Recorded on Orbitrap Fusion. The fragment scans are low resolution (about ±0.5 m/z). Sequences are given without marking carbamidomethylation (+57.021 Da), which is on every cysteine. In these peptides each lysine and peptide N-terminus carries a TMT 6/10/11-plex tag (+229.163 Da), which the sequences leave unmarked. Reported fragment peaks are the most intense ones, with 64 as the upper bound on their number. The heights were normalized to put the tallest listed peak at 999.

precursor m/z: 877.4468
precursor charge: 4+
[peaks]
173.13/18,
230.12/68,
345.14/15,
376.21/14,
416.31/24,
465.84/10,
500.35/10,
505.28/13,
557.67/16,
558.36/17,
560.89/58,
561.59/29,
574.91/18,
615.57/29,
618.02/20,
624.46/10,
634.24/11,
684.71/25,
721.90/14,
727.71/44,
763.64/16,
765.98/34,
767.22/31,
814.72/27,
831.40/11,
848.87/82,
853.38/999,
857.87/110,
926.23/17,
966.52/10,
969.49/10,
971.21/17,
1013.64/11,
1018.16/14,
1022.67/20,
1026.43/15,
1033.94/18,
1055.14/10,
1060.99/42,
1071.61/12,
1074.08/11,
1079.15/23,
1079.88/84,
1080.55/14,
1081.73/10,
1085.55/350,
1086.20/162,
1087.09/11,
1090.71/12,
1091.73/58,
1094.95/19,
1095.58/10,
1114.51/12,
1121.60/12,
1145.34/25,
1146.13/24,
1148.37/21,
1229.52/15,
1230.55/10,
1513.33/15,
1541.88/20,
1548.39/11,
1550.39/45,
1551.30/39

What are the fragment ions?
416.31 -> b3(2+), 560.89 -> y5(2+), 615.57 -> b7-98(2+), 727.71 -> y12(3+), 765.98 -> y13(3+), 853.38 -> p-98(4+), 1145.34 -> b14-98(2+), 1148.37 -> y13(2+)

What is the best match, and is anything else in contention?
{"DKEVS[Phospho]DDEAEEKEDKEEEK": "high"}

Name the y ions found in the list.
y5, y12 and y13.

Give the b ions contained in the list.
b3.

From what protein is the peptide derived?
Heat shock protein HSP 90-alpha (HSP90AA1, P07900), residues 227 to 245.